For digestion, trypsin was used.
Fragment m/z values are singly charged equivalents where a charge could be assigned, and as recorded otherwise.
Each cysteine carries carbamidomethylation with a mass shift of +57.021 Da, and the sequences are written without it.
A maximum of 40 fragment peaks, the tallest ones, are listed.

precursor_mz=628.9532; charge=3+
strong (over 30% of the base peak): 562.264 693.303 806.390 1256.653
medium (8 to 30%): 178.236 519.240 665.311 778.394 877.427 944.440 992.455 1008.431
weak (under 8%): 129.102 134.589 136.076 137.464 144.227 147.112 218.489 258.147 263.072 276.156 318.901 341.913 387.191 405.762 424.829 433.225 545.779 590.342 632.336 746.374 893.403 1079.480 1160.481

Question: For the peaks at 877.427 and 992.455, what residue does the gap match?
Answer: The residue matching the gap of 115.028 is aspartate (D), residue mass 115.027.

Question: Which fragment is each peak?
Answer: 147.112 is y1; 276.156 is y2; 519.240 is y4; 632.336 is y5; 746.374 is y6; 893.403 is y7; 1008.431 is y8; 1079.480 is y9; 433.225 is b3; 562.264 is b4; 693.303 is b5; 806.390 is b6; 877.427 is b7; 992.455 is b8; 129.102 is y1-H2O; 258.147 is y2-H2O; 387.191 is y3-H2O; 944.440 is y8-CH4SO; 665.311 is a5; 778.394 is a6; 263.072 is internal DM(+15.99)

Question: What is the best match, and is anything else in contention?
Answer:
1) RFEEMLADM(+15.99)NLNEEK - 99%

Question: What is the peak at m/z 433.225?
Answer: It is b3 at m/z 433.225: the first 3 residues (RFE), charge 1+.

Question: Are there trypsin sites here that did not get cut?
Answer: 1 left uncut: after R1.

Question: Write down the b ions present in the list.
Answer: b3, b4, b5, b6, b7 and b8.

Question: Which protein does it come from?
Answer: Protein diaphanous isoform X2 (LOC118280235, A0A9R0E408, Spodoptera frugiperda), residues 78 to 92; it is shared, with other genes numbering 2.